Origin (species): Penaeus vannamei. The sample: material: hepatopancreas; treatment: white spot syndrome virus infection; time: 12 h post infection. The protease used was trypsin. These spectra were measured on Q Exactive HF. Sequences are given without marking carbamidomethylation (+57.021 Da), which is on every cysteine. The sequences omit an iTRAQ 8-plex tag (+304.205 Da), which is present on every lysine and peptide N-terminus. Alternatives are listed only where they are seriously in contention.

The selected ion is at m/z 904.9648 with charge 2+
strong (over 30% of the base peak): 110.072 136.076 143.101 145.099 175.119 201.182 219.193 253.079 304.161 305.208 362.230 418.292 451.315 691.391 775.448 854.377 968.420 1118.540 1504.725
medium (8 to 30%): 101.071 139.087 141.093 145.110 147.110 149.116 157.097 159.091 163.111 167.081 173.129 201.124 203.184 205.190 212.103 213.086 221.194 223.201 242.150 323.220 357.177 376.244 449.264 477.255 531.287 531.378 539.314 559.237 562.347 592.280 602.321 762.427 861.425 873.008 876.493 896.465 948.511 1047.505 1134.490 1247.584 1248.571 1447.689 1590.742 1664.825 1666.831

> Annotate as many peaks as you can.
y1 +R at 175.119 | y2 +E at 304.161 | y5 +AGV at 531.287 | y6 +A at 602.321 | y8 +MQ at 861.425 | y9 +W at 1047.505 | y10 +A at 1118.540 | y11 +E at 1247.584 | y13 +SL at 1447.689 | b1 +G at 362.230 | b2 +S at 449.264 | b3 +L at 562.347 | b4 +E at 691.391 | b5 +A at 762.427 | b6 +W at 948.511 | y7-NH3++ at 357.177 | p-NH3++ at 896.465 | imm(Q) at 101.071 | imm(W) at 159.091

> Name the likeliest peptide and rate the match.
- GSLEAWMQAAGVER: secure, 99%

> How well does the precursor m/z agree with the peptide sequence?
The mass error is -2.4 ppm, as the calculated m/z is 904.9670.